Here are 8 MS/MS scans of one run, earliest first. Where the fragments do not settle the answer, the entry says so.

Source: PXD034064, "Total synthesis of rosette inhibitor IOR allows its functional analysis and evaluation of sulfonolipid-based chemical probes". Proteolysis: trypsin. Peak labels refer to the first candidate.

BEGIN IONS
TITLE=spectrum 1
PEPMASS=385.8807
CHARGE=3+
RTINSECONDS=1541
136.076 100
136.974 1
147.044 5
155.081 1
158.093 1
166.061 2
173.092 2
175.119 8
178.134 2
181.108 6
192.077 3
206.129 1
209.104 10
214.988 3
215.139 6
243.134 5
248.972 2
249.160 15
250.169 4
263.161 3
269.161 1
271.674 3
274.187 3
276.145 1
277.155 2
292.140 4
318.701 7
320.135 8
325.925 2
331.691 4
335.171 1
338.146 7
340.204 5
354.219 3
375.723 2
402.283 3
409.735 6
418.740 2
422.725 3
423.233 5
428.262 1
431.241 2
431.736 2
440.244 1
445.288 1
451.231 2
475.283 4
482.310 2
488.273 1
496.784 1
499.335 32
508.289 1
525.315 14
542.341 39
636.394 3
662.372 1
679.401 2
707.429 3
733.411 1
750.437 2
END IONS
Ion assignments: 136.08 is Y immonium; 158.09 is y1-NH3+; 175.12 is y1+; 181.11 is int. AH-CO; 209.10 is int. AH; 215.14 is int. LE-CO; 243.13 is int. LE; 249.16 is a2+; 263.16 is y4-NH3++; 269.16 is int. PK[Carbamyl]; 271.67 is y4++; 274.19 is y2+; 277.16 is b2+; 320.14 is int. EAH-H2O; 331.69 is y5-NH3++; 338.15 is int. EAH; 340.20 is y5++; 375.72 is y6++; 428.26 is y3-NH3+; 431.24 is y7-H2O++; 440.24 is y7++; 445.29 is y3+; 451.23 is int. LEAH; 488.27 is y8-NH3++; 496.78 is y8++; 525.32 is y4-NH3+; 542.34 is y4+; 662.37 is y5-NH3+; 679.40 is y5+; 733.41 is y6-NH3+; 750.44 is y6+
Interpretation: YLEAHPK[Carbamyl]VR
How sure: 0.90
Monoisotopic mass: 1154.6196 Da | Protein match: cystathionine gamma-lyase (PTSG_08968, F2ULU1)

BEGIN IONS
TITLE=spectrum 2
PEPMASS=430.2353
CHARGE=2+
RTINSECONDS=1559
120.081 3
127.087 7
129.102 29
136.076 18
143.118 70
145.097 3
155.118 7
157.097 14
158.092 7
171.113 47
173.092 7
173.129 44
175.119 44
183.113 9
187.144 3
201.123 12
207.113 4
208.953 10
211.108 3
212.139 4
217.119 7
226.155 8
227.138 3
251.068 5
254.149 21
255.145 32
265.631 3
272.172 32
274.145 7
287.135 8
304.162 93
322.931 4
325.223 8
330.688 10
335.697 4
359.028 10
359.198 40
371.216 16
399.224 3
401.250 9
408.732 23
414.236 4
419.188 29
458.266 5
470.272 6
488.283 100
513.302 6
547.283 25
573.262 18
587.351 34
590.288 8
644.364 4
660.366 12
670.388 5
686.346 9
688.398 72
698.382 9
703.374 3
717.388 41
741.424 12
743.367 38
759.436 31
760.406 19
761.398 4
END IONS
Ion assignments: no ion series assigned
Interpretation: unidentified

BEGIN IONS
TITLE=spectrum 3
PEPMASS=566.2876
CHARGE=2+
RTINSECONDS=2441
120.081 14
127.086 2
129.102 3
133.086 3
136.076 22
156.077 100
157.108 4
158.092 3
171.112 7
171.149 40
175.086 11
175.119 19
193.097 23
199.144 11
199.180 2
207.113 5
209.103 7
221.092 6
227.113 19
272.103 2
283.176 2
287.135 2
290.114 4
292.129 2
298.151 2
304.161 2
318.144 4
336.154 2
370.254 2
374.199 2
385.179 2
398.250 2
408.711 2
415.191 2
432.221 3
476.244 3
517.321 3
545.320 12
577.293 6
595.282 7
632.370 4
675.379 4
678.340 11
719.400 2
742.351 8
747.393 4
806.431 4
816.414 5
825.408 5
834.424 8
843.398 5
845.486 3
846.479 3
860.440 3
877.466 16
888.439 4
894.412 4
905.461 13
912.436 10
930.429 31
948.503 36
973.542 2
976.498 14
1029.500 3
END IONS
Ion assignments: 120.08 is F immonium; 136.08 is Y immonium; 157.11 is y1-H2O+; 158.09 is y1-NH3+; 171.15 is a2+; 175.12 is y1+; 199.14 is b2+; 287.14 is y2-NH3+; 304.16 is y2+; 318.14 is int. STF-H2O; 336.15 is int. STF; 415.19 is y3-NH3+; 432.22 is y3+; 595.28 is y4+; 742.35 is y5+; 825.41 is b7+; 843.40 is y6+; 930.43 is y7+; 1029.50 is y8+
Interpretation: VVSTFYQER at M+3
How sure: 0.90
Monoisotopic mass: 1127.5611 Da | Protein match: Bifunctional 3'-phosphoadenosine 5'-phosphosulfate synthase (PTSG_04127, F2U6N6)

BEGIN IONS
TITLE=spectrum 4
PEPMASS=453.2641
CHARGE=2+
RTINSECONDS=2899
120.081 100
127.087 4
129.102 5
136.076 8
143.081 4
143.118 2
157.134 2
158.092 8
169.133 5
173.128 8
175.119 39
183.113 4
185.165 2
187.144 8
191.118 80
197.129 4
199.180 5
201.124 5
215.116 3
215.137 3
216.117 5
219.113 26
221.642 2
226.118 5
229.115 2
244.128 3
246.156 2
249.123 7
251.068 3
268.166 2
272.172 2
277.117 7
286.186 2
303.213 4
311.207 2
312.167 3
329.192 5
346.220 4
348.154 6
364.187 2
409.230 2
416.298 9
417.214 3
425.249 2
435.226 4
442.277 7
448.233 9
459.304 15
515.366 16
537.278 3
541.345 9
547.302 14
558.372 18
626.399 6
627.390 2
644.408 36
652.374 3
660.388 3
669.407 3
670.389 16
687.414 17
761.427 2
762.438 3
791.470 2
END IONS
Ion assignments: 120.08 is F immonium; 158.09 is y1-NH3+; 175.12 is y1+; 191.12 is a2+; 219.11 is b2+; 249.12 is int. FE-CO; 277.12 is int. FE; 329.19 is y2-NH3+; 346.22 is y2+; 348.15 is b3+; 409.23 is y6-NH3++; 442.28 is y3-NH3+; 459.30 is y3+; 541.35 is y4-NH3+; 558.37 is y4+; 669.41 is y5-H2O+; 670.39 is y5-NH3+; 687.41 is y5+
Interpretation: AFEVLK[Carbamyl]R
How sure: 0.90
Monoisotopic mass: 904.5131 Da | Protein match: isoleucine--tRNA ligase (PTSG_12343, F2UBS1)

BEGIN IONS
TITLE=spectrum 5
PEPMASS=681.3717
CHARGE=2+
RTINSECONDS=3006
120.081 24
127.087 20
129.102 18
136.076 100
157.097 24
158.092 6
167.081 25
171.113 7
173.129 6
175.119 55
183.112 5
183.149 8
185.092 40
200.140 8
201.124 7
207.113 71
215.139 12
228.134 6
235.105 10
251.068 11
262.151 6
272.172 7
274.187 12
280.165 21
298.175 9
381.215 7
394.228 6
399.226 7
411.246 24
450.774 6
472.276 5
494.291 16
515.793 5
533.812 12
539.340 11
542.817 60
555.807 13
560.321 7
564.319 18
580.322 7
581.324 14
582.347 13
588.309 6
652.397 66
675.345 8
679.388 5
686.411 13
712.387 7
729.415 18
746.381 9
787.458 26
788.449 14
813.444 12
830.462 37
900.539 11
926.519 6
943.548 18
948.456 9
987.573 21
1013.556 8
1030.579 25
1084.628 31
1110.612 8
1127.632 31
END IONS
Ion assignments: 120.08 is F immonium; 136.08 is Y immonium; 157.10 is int. PS-CO; 158.09 is y1-NH3+; 167.08 is int. PS-H2O; 173.13 is int. SL-CO; 175.12 is y1+; 183.11 is int. SL-H2O; 185.09 is int. PS; 201.12 is int. SL; 207.11 is a2+; 215.14 is int. LT; 235.11 is b2+; 274.19 is y2+; 280.17 is int. PSL-H2O; 298.18 is int. PSL; 399.23 is int. PSLT; 411.25 is y3+; 472.28 is y7++; 515.79 is y8++; 555.81 is y9-NH3++; 564.32 is y9++; 582.35 is y4+; 712.39 is y5-NH3+; 729.42 is y5+; 830.46 is y6+; 926.52 is y7-NH3+; 943.55 is y7+; 1013.56 is y8-NH3+; 1030.58 is y8+; 1110.61 is y9-NH3+; 1127.63 is y9+
Interpretation: AYPSLTFK[Carbamyl]HVR
How sure: 0.90
Monoisotopic mass: 1360.7252 Da | Protein match: Uroporphyrinogen decarboxylase (PTSG_12432, F2UCL6)

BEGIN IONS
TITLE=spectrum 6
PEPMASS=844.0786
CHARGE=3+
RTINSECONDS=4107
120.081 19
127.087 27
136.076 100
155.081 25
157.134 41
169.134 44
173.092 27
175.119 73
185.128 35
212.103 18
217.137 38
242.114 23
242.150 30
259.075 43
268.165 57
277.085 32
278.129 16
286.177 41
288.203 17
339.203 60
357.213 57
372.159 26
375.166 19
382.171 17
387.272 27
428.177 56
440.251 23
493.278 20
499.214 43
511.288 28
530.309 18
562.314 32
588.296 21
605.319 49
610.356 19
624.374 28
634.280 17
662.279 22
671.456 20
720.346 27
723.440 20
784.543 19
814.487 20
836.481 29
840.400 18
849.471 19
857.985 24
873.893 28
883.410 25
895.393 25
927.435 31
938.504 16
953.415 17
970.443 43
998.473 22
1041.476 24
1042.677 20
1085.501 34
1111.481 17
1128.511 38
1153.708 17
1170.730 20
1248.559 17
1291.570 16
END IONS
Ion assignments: 127.09 is int. PG-CO; 136.08 is Y immonium; 155.08 is int. PG; 157.13 is a2+; 173.09 is int. TA; 175.12 is y1+; 185.13 is b2+; 242.11 is int. PGS; 268.17 is b3-H2O+; 278.13 is y2+; 286.18 is b3+; 339.20 is b4-H2O+; 357.21 is b4+; 428.18 is int. PGSGE; 499.21 is int. PGSGEA; 588.30 is y5-NH3+; 605.32 is y5+; 624.37 is b7-H2O+; 720.35 is y6+; 723.44 is b8-H2O+; 883.41 is y7+; 895.39 is y17++; 953.42 is y8-NH3+; 970.44 is y8+; 1041.48 is y9+; 1111.48 is y10-NH3+; 1128.51 is y10+; 1291.57 is y11+
Interpretation: AITALTAVPGSGEAYSASYDGK[+43.0058]VCR
How sure: 0.40
Lower-ranked matches: another sequence or form [0.60]

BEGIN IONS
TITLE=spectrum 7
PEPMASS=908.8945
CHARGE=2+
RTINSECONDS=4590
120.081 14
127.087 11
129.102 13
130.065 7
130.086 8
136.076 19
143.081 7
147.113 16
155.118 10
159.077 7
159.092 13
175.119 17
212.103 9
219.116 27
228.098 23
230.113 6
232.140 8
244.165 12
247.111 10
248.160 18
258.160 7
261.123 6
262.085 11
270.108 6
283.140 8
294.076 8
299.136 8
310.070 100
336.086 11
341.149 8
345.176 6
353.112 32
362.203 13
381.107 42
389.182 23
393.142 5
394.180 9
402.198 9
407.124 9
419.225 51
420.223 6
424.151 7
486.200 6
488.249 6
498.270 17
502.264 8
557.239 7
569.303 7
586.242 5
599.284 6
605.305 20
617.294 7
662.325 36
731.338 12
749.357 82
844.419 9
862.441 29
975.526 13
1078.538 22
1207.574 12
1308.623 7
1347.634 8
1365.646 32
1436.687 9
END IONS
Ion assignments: 129.10 is y1-H2O+; 130.09 is y1-NH3+; 143.08 is int. AA; 147.11 is y1+; 159.08 is int. GT; 159.09 is W immonium; 212.10 is int. AGT-H2O; 230.11 is int. AGT; 248.16 is y2+; 294.08 is int. C[+47.9847]AA; 310.07 is b3+; 345.18 is y3-NH3+; 353.11 is a4+; 362.20 is y3+; 381.11 is b4+; 402.20 is y4-NH3+; 419.23 is y4+; 605.31 is y5+; 662.33 is y6+; 749.36 is y7+; 862.44 is y8+; 975.53 is y9+; 1078.54 is y10+; 1207.57 is y11+; 1308.62 is y12+; 1347.63 is y13-H2O+; 1365.65 is y13+; 1436.69 is y14+
Interpretation: SC[+47.9847]AAAGTECLISGWGNTK
How sure: 0.40
Lower-ranked matches: another sequence or form [0.60]

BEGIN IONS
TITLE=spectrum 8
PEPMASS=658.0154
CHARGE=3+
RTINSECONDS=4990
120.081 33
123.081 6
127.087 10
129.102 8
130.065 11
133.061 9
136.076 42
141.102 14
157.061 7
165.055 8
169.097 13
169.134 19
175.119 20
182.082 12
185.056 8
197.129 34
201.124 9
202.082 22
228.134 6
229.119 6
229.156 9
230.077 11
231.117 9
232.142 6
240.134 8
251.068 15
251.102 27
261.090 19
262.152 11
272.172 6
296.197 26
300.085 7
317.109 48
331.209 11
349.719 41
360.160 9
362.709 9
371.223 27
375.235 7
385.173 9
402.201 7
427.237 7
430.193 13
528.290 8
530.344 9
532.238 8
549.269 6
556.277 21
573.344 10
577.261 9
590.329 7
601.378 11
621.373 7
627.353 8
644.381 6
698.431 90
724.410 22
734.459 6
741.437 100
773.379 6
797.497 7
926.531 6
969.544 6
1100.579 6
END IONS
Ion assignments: 120.08 is F immonium; 175.12 is y1+; 185.06 is b2-NH3+; 202.08 is b2+; 232.14 is y2+; 240.13 is int. PAA; 296.20 is int. PVV; 300.09 is b3-NH3+; 317.11 is b3+; 331.21 is y3+; 360.16 is int. VME; 362.71 is y7-NH3++; 371.22 is y7++; 402.20 is a4+; 427.24 is int. PVVM; 430.19 is b4+; 549.27 is a5+; 556.28 is int. PVVME; 573.34 is y5+; 577.26 is b5+; 627.35 is y6-NH3+; 644.38 is y6+; 724.41 is y7-NH3+; 741.44 is y7+; 773.38 is b7+; 969.54 is y9+; 1100.58 is y10+
Interpretation: SNDLFPVVMEVPAAK[Carbamyl]VGR
How sure: 0.85
Lower-ranked matches: another sequence or form [0.15]
Monoisotopic mass: 1971.0248 Da | Protein match: RRM domain-containing protein (PTSG_00905, F2TXU0)